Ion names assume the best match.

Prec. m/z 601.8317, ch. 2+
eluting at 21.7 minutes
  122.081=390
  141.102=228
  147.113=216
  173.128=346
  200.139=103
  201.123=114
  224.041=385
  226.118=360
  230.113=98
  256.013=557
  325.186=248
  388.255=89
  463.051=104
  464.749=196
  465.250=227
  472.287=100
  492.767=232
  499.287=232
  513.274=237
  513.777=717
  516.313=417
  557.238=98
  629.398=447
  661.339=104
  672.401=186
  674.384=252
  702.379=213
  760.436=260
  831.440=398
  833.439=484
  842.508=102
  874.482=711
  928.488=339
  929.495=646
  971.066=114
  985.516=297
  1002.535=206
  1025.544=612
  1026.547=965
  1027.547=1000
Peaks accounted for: [(147.113, "y1"), (388.255, "y3"), (516.313, "y4"), (629.398, "y5"), (760.436, "y6"), (874.482, "y7"), (1002.535, "y8"), (201.123, "b2"), (499.287, "y4-NH3"), (985.516, "y8-NH3"), (557.238, "b5-NH3"), (173.128, "a2")]
First choice: VTQNMIQQIK
Match confidence: 99%
Modifications: none
Molecular formula: C51H91N15O16S
Theoretical neutral mass: 1201.6489 Da
Intensity explained: 26%
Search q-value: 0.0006
Taxon: Spironucleus salmonicida
Precursor neutral mass: 1201.649 Da

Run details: Taxonomy: Spironucleus salmonicida. Sample conditions: extract: native anti-HA co-immunoprecipitation eluate. Enzymatic digestion was performed using trypsin. Analysis was carried out on Orbitrap Fusion Lumos.